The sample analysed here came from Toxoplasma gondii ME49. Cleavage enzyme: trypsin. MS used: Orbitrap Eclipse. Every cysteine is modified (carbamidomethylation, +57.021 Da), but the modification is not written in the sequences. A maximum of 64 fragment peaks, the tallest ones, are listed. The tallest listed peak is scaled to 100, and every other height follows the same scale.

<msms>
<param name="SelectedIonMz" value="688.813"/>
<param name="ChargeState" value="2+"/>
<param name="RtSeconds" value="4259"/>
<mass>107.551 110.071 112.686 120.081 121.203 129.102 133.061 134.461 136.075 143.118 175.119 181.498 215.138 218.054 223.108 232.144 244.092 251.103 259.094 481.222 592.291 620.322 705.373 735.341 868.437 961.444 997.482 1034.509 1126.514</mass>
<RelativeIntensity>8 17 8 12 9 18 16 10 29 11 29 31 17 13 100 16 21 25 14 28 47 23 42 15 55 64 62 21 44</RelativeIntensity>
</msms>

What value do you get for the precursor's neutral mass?
1375.611 Da, the result of (m/z minus 1.00728) times 2.

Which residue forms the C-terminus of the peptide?
Arginine (R)

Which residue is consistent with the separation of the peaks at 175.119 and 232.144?
The spacing of 57.025 matches glycine (G), whose residue mass is 57.021.

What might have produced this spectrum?
SYEEYLSCLGR, 99%

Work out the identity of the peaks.
175.119 y(1) +R, 232.144 y(2) +G, 592.291 y(5) +SCL, 705.373 y(6) +L, 868.437 y(7) +Y, 997.482 y(8) +E, 1126.514 y(9) +E, 251.103 b(2) +SY, 223.108 a(2), 259.094 internal EE, 136.075 immonium Y